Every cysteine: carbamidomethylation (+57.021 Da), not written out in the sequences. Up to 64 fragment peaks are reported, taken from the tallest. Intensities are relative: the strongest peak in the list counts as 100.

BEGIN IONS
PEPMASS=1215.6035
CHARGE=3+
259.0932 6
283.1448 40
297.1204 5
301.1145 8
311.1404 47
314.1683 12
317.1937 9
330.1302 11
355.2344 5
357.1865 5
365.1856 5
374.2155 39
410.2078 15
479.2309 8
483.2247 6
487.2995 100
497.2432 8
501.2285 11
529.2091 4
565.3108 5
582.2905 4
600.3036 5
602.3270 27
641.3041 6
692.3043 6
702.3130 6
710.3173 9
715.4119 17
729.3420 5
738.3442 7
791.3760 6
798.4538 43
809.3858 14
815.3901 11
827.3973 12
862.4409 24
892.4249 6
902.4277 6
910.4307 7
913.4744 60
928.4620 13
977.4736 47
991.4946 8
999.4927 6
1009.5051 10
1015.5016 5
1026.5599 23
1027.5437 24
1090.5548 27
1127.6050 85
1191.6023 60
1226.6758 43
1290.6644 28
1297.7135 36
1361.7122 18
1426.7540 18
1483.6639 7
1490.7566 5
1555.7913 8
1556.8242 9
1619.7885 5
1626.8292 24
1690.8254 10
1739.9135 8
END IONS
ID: YFVSSGSVTVNADSSVQLLAEEAVTLDM(+15.99)LDLGAAR - very strong
Formula: C157H254N40O57S; Error: -1.1 ppm; Explained intensity: 85%; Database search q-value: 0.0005; Protein: ATP synthase F(1) complex subunit delta, mitochondrial (Atp5f1d, Q9D3D9); Residues: 97-131; Protein's organism: Mus musculus
Peak assignments:
317.1937 → y3
374.2155 → y4
487.2995 → y5
602.3270 → y6
715.4119 → y7
862.4409 → y8
977.4736 → y9
1090.5548 → y10
1191.6023 → y11
1290.6644 → y12
1361.7122 → y13
1490.7566 → y14
1619.7885 → y15
1690.8254 → y16
311.1404 → b2
410.2078 → b3
497.2432 → b4
641.3041 → b6
827.3973 → b8
357.1865 → y4-NH3
798.4538 → y8-CH4SO
913.4744 → y9-CH4SO
1026.5599 → y10-CH4SO
1127.6050 → y11-CH4SO
1226.6758 → y12-CH4SO
1297.7135 → y13-CH4SO
1426.7540 → y14-CH4SO
1555.7913 → y15-CH4SO
1626.8292 → y16-CH4SO
1739.9135 → y17-CH4SO
479.2309 → b4-H2O
710.3173 → b7-H2O
809.3858 → b8-H2O
910.4307 → b9-H2O
1009.5051 → b10-H2O
1483.6639 → b15-H2O
283.1448 → a2
259.0932 → internal EE
301.1145 → internal NAD
330.1302 → internal AEE
355.2344 → internal QLL

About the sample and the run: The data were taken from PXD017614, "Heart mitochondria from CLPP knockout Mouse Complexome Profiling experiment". Species: Mus musculus. Conditions of this sample: material: heart mitochondria; extract: digitonin, BN-PAGE gel slices. The peptides come from proteins digested with trypsin. Mass spectrometer used: Q Exactive. Fragments with a clear isotope pattern were recalculated as singly charged ions.